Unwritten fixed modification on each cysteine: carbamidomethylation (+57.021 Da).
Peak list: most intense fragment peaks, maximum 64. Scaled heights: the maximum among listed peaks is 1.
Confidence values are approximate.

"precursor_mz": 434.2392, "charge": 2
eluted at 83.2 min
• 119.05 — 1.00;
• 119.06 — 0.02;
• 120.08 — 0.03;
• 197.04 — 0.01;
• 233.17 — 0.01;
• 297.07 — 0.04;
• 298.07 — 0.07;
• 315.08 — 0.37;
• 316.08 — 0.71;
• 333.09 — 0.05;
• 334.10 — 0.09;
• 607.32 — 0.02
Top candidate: FLEGFVR
Match confidence: 0.60
Runners-up: other, probability 0.40
Measured neutral mass: 866.464 Da
Fragment assignments:
• 119.05 — 1.00 = none;
• 119.06 — 0.02 = none;
• 120.08 — 0.03 = Imm-F;
• 197.04 — 0.01 = none;
• 233.17 — 0.01 = a2;
• 297.07 — 0.04 = none;
• 298.07 — 0.07 = none;
• 315.08 — 0.37 = none;
• 316.08 — 0.71 = none;
• 333.09 — 0.05 = none;
• 334.10 — 0.09 = none;
• 607.32 — 0.02 = y5

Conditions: Organism(s): Mycobacterium tuberculosis H37Rv. Digestion: trypsin. Spectrometer: Orbitrap Eclipse.